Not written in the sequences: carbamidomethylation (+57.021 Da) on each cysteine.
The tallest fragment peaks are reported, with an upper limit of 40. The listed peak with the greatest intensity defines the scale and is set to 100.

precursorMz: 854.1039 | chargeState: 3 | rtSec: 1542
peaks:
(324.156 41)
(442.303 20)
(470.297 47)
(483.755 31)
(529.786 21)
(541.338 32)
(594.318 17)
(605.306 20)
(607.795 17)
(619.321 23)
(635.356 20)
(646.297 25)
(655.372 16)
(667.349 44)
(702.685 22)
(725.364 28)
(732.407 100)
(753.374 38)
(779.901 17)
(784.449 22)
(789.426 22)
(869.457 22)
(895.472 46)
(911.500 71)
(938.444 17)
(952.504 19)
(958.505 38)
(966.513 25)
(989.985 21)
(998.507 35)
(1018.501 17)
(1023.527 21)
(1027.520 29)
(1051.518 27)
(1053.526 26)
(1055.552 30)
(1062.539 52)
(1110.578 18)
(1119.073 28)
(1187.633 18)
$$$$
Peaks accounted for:
| m/z | ion |
|---|---|
| 324.16 | y3 |
| 442.30 | a5 |
| 470.30 | b5 |
| 541.34 | b6 |
| 655.37 | b7 |
| 911.50 | b9 |
| 958.51 | y10 |
| 1055.55 | y11 |
Sequence: IGSIVANQQFQFDGPPPQAGAIYAA - 90%
Modified residues: none | Chemical formula: C117H174N30O35 | Calculated monoisotopic mass: 2559.2758 Da | Bond coverage: 7 of 24 | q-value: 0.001 | Measured neutral mass: 2559.290 Da | Specificity: one end was not made by the enzyme | Residues whose order the peaks leave open: I1-V5, F10-G14, P16-I22, Y23-A25

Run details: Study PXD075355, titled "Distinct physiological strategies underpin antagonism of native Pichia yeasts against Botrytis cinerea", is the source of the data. The study's record names Pichia kudriavzevii and Pichia kluyveri. Sample details: material: cells from culture; treatment: mono-culture. Proteins were subjected to digestion with trypsin. Data were collected on timsTOF Pro.